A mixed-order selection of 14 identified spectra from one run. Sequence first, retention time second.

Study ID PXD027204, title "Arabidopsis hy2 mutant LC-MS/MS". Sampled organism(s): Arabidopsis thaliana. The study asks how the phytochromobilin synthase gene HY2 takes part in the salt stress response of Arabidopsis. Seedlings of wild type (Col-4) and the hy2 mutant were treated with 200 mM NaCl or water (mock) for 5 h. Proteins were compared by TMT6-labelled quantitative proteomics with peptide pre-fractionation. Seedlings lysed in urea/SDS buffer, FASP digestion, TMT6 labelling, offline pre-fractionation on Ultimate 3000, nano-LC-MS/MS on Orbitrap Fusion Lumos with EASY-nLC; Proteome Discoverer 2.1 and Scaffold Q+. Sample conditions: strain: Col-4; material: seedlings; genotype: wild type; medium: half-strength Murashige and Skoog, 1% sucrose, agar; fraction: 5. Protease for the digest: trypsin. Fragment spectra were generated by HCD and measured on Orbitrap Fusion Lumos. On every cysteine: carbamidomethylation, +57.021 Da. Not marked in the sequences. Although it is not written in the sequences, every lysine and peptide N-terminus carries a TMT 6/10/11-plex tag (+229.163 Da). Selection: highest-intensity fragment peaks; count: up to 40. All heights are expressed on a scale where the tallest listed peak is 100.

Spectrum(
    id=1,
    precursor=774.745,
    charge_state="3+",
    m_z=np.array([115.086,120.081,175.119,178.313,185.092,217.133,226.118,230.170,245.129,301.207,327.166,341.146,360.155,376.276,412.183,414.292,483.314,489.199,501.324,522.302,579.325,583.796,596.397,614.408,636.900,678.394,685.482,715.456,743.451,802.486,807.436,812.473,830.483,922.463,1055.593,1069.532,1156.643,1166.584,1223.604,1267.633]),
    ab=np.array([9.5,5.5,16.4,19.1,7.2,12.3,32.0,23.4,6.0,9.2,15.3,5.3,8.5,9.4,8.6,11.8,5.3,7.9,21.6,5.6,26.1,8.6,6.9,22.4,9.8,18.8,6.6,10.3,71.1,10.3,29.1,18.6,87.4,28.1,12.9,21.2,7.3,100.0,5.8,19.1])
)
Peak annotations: 175.119 -> y1 +R, 522.302 -> y4 +SFL, 579.325 -> y5 +G, 678.394 -> y6 +V, 807.436 -> y7 +E, 922.463 -> y8 +D, 1069.532 -> y9 +F, 1166.584 -> y10 +P, 583.796 -> y10²⁺, 1267.633 -> y11 +T, 301.207 -> b1 +A, 414.292 -> b2 +I, 501.324 -> b3 +S, 614.408 -> b4 +L, 743.451 -> b5 +E, 830.483 -> b6 +S, 1055.593 -> b8 +PQ, 1156.643 -> b9 +T, 483.314 -> b3-H2O, 596.397 -> b4-H2O, 812.473 -> b6-H2O, 715.456 -> a5, 802.486 -> a6, 185.092 -> internal-SP, 217.133 -> internal-PF-CO, 226.118 -> internal-PQ, 245.129 -> internal-PF, 327.166 -> internal-PQT, 360.155 -> internal-PFD, 489.199 -> internal-PFDE, 120.081 -> Imm-F, 230.170 -> tag ion
Leading candidate: AISLESPQTPFDEVGSFLR
Certainty: near certain
Other possibilities: n/a
RT (min): 104.0

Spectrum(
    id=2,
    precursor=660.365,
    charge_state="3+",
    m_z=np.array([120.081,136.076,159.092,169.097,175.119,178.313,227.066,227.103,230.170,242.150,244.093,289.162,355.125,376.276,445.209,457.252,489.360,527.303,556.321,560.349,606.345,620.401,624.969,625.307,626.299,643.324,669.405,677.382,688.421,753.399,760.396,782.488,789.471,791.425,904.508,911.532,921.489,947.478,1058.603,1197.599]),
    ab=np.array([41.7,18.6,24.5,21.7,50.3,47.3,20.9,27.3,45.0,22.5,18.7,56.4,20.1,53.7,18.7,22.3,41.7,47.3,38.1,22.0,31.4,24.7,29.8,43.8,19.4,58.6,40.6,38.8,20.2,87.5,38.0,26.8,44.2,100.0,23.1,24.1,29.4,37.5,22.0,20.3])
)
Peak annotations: 175.119 -> y1 +R, 457.252 -> y4 +NPA, 556.321 -> y5 +V, 669.405 -> y6 +L, 782.488 -> y7 +I, 911.532 -> y8 +E, 1058.603 -> y9 +F, 791.425 -> y14²⁺, 527.303 -> b3 +APE, 753.399 -> b5 +PE, 921.489 -> b7 +PA, 1197.599 -> b9 +FE, 606.345 -> b4-H2O, 169.097 -> internal-PA, 227.103 -> internal-PE, 445.209 -> internal-EPAF, 120.081 -> Imm-F, 230.170 -> tag ion
Leading candidate: APEPEPAFEILVNPAR
Certainty: near certain
Other possibilities: n/a
RT (min): 92.0

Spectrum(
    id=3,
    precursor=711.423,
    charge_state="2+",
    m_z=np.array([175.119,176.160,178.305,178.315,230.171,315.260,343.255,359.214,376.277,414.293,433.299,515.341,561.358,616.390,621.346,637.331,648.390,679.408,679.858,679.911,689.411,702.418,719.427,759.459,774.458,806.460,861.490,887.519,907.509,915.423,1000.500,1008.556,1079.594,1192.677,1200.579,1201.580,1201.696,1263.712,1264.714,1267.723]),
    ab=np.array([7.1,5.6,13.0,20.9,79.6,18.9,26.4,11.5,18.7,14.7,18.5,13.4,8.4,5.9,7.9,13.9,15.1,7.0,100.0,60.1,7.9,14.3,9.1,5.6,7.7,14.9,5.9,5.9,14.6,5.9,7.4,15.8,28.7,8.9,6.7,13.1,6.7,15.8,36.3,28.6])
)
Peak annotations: 376.277 -> y1 +K, 433.299 -> y2 +G, 561.358 -> y3 +Q, 648.390 -> y4 +S, 719.427 -> y5 +A, 806.460 -> y6 +S, 907.509 -> y7 +T, 1008.556 -> y8 +T, 1079.594 -> y9 +A, 343.255 -> b1 +I, 414.293 -> b2 +A, 515.341 -> b3 +T, 616.390 -> b4 +T, 774.458 -> b6 +SA, 861.490 -> b7 +S, 315.260 -> a1, 702.418 -> precursor-H2O²⁺, 230.171 -> tag ion
Leading candidate: IATTSASQGK
Certainty: near certain
Other possibilities: n/a
RT (min): 26.6

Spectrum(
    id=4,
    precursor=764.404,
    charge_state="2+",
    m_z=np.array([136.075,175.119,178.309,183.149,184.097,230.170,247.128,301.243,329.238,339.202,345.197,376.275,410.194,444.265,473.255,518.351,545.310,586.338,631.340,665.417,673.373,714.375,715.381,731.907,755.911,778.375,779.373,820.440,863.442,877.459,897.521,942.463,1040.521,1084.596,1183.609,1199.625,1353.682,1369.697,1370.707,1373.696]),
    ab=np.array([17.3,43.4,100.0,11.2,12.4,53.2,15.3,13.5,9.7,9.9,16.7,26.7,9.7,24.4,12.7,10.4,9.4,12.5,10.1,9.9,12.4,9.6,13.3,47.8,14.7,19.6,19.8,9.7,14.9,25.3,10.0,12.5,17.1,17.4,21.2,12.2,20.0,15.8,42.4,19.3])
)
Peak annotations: 175.119 -> y1 +R, 942.463 -> y8, 1183.609 -> y10 +QL, 345.197 -> b1 +D, 473.255 -> b2 +Q, 586.338 -> b3 +L, 673.373 -> b4 +S, 820.440 -> b5 +F, 877.459 -> b6 +G, 1040.521 -> b7 +Y, 1353.682 -> b10 +VVD, 136.075 -> Imm-Y, 230.170 -> tag ion
Leading candidate: DQLSFGYVVDR
Certainty: near certain
Other possibilities: n/a
RT (min): 75.2

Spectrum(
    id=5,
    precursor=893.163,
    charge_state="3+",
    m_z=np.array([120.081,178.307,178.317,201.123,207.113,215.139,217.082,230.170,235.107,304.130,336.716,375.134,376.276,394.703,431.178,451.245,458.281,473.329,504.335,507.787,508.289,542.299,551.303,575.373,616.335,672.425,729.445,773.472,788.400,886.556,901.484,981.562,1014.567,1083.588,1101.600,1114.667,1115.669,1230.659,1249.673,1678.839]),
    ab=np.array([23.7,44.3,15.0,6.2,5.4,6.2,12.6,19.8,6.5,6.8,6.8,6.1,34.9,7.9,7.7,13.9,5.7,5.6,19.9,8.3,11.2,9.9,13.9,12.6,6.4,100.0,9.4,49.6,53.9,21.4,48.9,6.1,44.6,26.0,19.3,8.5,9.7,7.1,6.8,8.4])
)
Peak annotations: 376.276 -> y1 +K, 504.335 -> y2 +Q, 575.373 -> y3 +A, 672.425 -> y4 +P, 336.716 -> y4²⁺, 773.472 -> y5 +T, 886.556 -> y6 +I, 1114.667 -> y8 +DI, 458.281 -> b2 +LD, 788.400 -> b5 +SQD, 901.484 -> b6 +L, 1014.567 -> b7 +L, 1101.600 -> b8 +S, 1678.839 -> b13, 1083.588 -> b8-H2O, 1230.659 -> b9-H2O, 201.123 -> internal-LS, 207.113 -> internal-SF-CO, 215.139 -> internal-IT, 217.082 -> internal-SE, 235.107 -> internal-SF, 431.178 -> internal-SEVD, 120.081 -> Imm-F, 230.170 -> tag ion, 1115.669 -> y8 iso1
Leading candidate: LDSQDLLSFSEVDIITPAQK
Certainty: near certain
Other possibilities: n/a
RT (min): 103.6

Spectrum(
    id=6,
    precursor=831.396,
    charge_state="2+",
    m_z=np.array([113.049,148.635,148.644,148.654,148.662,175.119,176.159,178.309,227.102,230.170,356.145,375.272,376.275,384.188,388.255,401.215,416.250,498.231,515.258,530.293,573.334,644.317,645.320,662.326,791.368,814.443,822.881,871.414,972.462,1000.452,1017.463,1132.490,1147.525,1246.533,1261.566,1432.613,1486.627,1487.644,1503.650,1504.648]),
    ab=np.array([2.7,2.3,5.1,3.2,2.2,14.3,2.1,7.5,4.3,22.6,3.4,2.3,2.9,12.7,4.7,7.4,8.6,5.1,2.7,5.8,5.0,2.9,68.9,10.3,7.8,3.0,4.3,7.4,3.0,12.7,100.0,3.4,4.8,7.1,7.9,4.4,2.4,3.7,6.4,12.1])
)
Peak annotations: 175.119 -> y1 +R, 401.215 -> y3 +PE, 515.258 -> y4 +N, 662.326 -> y5 +F, 791.368 -> y6 +E, 1017.463 -> y8 +PE, 1132.490 -> y9 +D, 1246.533 -> y10 +N, 416.250 -> b1 +W, 530.293 -> b2 +N, 645.320 -> b3 +D, 871.414 -> b5 +PE, 1000.452 -> b6 +E, 1147.525 -> b7 +F, 1261.566 -> b8 +N, 384.188 -> y3-NH3, 498.231 -> y4-NH3, 644.317 -> y5-H2O, 388.255 -> a1, 972.462 -> a6, 822.881 -> precursor-NH3²⁺, 227.102 -> internal-PE, 356.145 -> internal-PEE, 230.170 -> tag ion
Leading candidate: WNDPEEFNPER
Certainty: near certain
Other possibilities: n/a
RT (min): 68.2

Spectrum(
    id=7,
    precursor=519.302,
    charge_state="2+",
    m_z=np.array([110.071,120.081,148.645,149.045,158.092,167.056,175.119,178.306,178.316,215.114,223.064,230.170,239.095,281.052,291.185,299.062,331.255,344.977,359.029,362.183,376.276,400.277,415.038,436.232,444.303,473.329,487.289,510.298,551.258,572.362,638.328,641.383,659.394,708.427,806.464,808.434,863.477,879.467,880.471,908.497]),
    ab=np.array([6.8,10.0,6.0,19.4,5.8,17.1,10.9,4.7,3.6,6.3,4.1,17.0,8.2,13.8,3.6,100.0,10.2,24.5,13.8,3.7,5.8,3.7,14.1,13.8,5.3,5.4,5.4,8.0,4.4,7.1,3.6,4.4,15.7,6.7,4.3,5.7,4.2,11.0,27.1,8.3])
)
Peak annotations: 175.119 -> y1 +R, 638.328 -> y6, 400.277 -> b2 +GL, 572.362 -> b4 +TA, 659.394 -> b5 +S, 806.464 -> b6 +F, 863.477 -> b7 +G, 158.092 -> y1-NH3, 215.114 -> y2-NH3, 362.183 -> y3-NH3, 641.383 -> b5-H2O, 473.329 -> a3, 510.298 -> precursor-H2O²⁺, 120.081 -> Imm-F, 230.170 -> tag ion
Leading candidate: GLTASFGR
Certainty: near certain
Other possibilities: n/a
RT (min): 43.3

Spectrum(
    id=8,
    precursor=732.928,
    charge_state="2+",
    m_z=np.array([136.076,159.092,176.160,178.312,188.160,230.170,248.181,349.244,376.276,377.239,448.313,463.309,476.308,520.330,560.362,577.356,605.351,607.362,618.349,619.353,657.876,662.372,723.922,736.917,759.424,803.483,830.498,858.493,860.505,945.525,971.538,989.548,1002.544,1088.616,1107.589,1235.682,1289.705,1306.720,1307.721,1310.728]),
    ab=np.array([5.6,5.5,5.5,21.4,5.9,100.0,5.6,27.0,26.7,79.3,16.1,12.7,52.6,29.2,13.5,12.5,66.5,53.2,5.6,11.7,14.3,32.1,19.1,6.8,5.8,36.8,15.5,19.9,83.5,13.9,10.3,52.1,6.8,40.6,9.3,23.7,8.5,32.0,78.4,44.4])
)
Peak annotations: 376.276 -> y1 +K, 463.309 -> y2 +S, 520.330 -> y3 +G, 607.362 -> y4 +S, 803.483 -> y6 +PV, 860.505 -> y7 +G, 989.548 -> y8 +E, 1088.616 -> y9 +V, 377.239 -> b1 +F, 476.308 -> b2 +V, 605.351 -> b3 +E, 662.372 -> b4 +G, 759.424 -> b5 +P, 858.493 -> b6 +V, 945.525 -> b7 +S, 1002.544 -> b8 +G, 971.538 -> y8-H2O, 349.244 -> a1, 448.313 -> a2, 577.356 -> a3, 830.498 -> a6, 723.922 -> precursor-H2O²⁺, 230.170 -> tag ion
Leading candidate: FVEGPVSGSK
Certainty: near certain
Other possibilities: n/a
RT (min): 50.9

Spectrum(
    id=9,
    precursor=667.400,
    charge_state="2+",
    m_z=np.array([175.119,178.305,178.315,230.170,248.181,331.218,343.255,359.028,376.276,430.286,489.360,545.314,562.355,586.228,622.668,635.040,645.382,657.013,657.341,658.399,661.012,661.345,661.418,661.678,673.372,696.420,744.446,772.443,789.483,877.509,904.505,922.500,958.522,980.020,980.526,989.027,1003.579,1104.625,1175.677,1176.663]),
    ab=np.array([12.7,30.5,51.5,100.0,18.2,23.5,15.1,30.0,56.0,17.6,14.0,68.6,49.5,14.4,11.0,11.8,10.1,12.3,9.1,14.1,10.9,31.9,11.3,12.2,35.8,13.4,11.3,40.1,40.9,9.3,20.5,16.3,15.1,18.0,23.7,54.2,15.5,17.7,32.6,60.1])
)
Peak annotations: 376.276 -> y1 +K, 562.355 -> y2 +W, 661.418 -> y3 +V, 789.483 -> y4 +Q, 904.505 -> y5 +D, 1003.579 -> y6 +V, 331.218 -> b1 +T, 430.286 -> b2 +V, 545.314 -> b3 +D, 673.372 -> b4 +Q, 772.443 -> b5 +V, 958.522 -> b6 +W, 645.382 -> a4, 744.446 -> a5, 658.399 -> precursor-H2O²⁺, 230.170 -> tag ion
Leading candidate: TVDQVWK
Certainty: near certain
Other possibilities: n/a
RT (min): 56.8

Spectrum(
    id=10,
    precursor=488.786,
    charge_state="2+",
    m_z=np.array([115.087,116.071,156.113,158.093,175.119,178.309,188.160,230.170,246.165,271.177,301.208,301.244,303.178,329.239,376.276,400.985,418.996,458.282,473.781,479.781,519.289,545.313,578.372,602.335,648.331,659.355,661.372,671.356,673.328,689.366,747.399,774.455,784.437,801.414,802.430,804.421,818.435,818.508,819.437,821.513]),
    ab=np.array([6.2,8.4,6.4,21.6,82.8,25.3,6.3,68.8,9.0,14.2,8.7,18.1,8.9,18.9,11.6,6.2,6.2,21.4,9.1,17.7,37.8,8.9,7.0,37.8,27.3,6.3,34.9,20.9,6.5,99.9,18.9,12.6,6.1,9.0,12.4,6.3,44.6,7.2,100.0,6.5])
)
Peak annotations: 175.119 -> y1 +R, 519.289 -> y5, 648.331 -> y6 +E, 329.239 -> b1 +V, 458.282 -> b2 +E, 545.313 -> b3 +S, 602.335 -> b4 +G, 689.366 -> b5 +S, 158.093 -> y1-NH3, 271.177 -> y2-NH3, 671.356 -> b5-H2O, 784.437 -> b6-H2O, 301.244 -> a1, 661.372 -> a5, 479.781 -> precursor-H2O²⁺, 230.170 -> tag ion
Leading candidate: VESGSIR
Certainty: near certain
Other possibilities: n/a
RT (min): 17.6

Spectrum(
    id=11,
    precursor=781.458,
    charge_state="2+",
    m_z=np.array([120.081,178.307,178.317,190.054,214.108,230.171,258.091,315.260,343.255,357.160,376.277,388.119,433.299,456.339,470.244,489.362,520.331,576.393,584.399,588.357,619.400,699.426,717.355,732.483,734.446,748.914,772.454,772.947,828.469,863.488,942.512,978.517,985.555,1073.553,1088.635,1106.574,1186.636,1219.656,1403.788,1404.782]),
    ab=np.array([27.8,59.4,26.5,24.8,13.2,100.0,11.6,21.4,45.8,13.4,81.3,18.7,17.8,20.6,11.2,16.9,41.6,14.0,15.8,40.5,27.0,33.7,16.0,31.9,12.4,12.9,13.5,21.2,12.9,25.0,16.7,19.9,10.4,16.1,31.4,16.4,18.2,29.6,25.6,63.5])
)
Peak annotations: 376.277 -> y1 +K, 489.362 -> y2 +L, 734.446 -> y4 +NM, 863.488 -> y5 +E, 978.517 -> y6 +D, 1106.574 -> y7 +Q, 1219.656 -> y8 +L, 343.255 -> b1 +L, 456.339 -> b2 +L, 584.399 -> b3 +Q, 699.426 -> b4 +D, 828.469 -> b5 +E, 942.512 -> b6 +N, 1073.553 -> b7 +M, 1186.636 -> b8 +L, 315.260 -> a1, 772.454 -> precursor-H2O²⁺, 772.947 -> precursor-NH3²⁺, 230.171 -> tag ion
Leading candidate: LLQDENMLK
Certainty: near certain
Other possibilities: n/a
RT (min): 78.2

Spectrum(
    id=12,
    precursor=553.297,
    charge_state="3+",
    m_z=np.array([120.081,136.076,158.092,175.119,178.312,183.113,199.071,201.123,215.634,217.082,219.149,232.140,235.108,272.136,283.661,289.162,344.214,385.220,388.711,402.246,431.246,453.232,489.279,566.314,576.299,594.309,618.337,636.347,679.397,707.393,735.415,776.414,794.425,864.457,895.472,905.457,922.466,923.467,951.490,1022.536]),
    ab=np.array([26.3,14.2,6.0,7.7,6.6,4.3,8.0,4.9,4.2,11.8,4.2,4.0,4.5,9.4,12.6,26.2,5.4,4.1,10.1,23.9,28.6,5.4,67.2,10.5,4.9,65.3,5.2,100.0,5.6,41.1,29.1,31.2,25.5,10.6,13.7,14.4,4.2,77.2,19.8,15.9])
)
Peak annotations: 175.119 -> y1 +R, 232.140 -> y2 +G, 289.162 -> y3 +G, 402.246 -> y4 +I, 489.279 -> y5 +S, 636.347 -> y6 +F, 735.415 -> y7 +V, 864.457 -> y8 +E, 951.490 -> y9 +S, 344.214 -> b1 +N, 431.246 -> b2 +S, 594.309 -> b3 +Y, 707.393 -> b4 +L, 794.425 -> b5 +S, 923.467 -> b6 +E, 1022.536 -> b7 +V, 158.092 -> y1-NH3, 272.136 -> y3-NH3, 385.220 -> y4-NH3, 618.337 -> y6-H2O, 576.299 -> b3-H2O, 776.414 -> b5-H2O, 905.457 -> b6-H2O, 566.314 -> a3, 679.397 -> a4, 895.472 -> a6, 183.113 -> internal-LS-H2O, 199.071 -> internal-SE-H2O, 201.123 -> internal-LS, 217.082 -> internal-SE, 235.108 -> internal-FS, 120.081 -> Imm-F, 136.076 -> Imm-Y
Leading candidate: NSYLSEVFSIGGR
Certainty: near certain
Other possibilities: n/a
RT (min): 94.3

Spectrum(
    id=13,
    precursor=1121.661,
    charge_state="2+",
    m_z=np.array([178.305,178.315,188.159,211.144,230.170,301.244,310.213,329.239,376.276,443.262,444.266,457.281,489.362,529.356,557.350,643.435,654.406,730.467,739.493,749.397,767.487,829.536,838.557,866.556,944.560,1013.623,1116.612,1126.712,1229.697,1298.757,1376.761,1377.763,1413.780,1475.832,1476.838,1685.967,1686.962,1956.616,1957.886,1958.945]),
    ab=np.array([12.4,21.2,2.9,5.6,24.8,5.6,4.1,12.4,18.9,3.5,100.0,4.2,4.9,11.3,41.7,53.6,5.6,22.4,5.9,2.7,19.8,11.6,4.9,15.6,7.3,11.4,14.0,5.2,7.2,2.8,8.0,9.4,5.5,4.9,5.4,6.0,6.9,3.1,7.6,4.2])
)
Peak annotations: 376.276 -> y1 +K, 489.362 -> y2 +L, 643.435 -> y4 +PG, 730.467 -> y5 +S, 829.536 -> y6 +V, 944.560 -> y7 +D, 1116.612 -> y9 +GD, 1229.697 -> y10 +I, 1376.761 -> y11 +F, 1475.832 -> y12 +V, 1685.967 -> y14 +PL, 329.239 -> b1 +V, 444.266 -> b2 +D, 557.350 -> b3 +I, 654.406 -> b4 +P, 767.487 -> b5 +L, 866.556 -> b6 +V, 1013.623 -> b7 +F, 1126.712 -> b8 +I, 1298.757 -> b10 +GD, 1413.780 -> b11 +D, 301.244 -> a1, 529.356 -> a3, 739.493 -> a5, 838.557 -> a6, 211.144 -> internal-IP, 310.213 -> internal-PLV, 457.281 -> internal-PLVF, 230.170 -> tag ion, 1377.763 -> y11 iso1, 1476.838 -> y12 iso1, 1686.962 -> y14 iso1
Leading candidate: VDIPLVFIGDDVSPGLK
Certainty: near certain
Other possibilities: n/a
RT (min): 106.8

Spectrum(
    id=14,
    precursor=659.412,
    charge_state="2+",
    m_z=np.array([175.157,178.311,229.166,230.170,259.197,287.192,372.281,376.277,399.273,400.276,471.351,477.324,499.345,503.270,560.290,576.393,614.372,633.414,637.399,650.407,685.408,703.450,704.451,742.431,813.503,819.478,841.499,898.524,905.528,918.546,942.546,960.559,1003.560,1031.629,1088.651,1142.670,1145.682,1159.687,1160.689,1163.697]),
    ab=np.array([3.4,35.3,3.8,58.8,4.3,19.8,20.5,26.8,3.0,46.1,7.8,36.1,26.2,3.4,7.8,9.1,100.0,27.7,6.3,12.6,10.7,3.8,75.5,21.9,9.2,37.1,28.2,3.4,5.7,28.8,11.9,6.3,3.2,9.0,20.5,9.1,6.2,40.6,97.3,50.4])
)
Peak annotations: 376.277 -> y1 +K, 477.324 -> y2 +T, 576.393 -> y3 +V, 633.414 -> y4 +G, 704.451 -> y5 +A, 819.478 -> y6 +D, 918.546 -> y7 +V, 1031.629 -> y8 +L, 287.192 -> b1 +G, 400.276 -> b2 +L, 499.345 -> b3 +V, 614.372 -> b4 +D, 685.408 -> b5 +A, 742.431 -> b6 +G, 841.499 -> b7 +V, 942.546 -> b8 +T, 259.197 -> a1, 372.281 -> a2, 471.351 -> a3, 813.503 -> a7, 650.407 -> precursor-H2O²⁺, 230.170 -> tag ion
Leading candidate: GLVDAGVTK
Certainty: near certain
Other possibilities: n/a
RT (min): 47.3